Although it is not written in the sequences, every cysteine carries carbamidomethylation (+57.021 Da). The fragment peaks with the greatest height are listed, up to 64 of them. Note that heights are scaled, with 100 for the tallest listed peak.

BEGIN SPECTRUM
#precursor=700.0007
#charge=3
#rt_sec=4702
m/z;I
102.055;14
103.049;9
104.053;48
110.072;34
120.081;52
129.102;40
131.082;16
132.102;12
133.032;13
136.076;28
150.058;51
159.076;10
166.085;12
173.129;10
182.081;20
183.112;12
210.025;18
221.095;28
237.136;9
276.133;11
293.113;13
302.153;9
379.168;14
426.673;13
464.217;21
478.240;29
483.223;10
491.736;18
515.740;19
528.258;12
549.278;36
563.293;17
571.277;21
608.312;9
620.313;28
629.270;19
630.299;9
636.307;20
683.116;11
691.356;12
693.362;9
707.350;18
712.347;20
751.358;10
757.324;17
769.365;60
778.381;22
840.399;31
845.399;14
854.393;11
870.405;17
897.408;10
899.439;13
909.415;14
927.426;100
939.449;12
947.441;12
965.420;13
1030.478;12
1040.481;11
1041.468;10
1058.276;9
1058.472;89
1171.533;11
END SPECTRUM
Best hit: FQTHDQIGMISAGPSHVAAM - 99%
PTMs: none
Formula: C90H140N26O28S2
Calculated mass: 2096.9772 Da
Error: +1.5 ppm
Explained intensity: 58%
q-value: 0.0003
From protein: Regulator of nonsense transcripts 1 (UPF1, Q92900)
Location: 971-990
Protein's organism: Homo sapiens
Precursor neutral mass: 2096.980 Da
Residues whose order the peaks leave open: F1-Q2, T3-D5, I10-S11, P14-S15, V17-A18
Interpreted peaks: 150.058 y1 | 221.095 y2 | 528.258 y5 | 712.347 y7 | 769.365 y8 | 840.399 y9 | 276.133 b2 | 629.270 b5 | 757.324 b6 | 379.168 b6²⁺ | 870.405 b7 | 927.426 b8 | 464.217 b8²⁺ | 1058.472 b9 | 854.393 b16²⁺ | 939.449 b18²⁺ | 751.358 y8-H2O | 909.415 b8-H2O | 845.399 b16-H2O²⁺ | 899.439 a8 | 1030.478 a9 | 131.082 internal-SA-CO | 159.076 internal-SA | 237.136 internal-HV | 302.153 internal-IGM | 563.293 internal-PSHVAA | 104.053 immonium M | 110.072 immonium H | 120.081 immonium F

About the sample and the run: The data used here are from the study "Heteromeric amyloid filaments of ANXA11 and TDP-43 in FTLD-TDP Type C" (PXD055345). The biological material was derived from Homo sapiens. Conditions of this sample: material: prefrontal cortex, sarkosyl-insoluble filament extract; clinical group: FTLD-TDP type C; extract: sarkosyl-insoluble, chymotrypsin digest; fraction: 1. Cleaved with chymotrypsin. Instrument: Q Exactive Plus, HCD.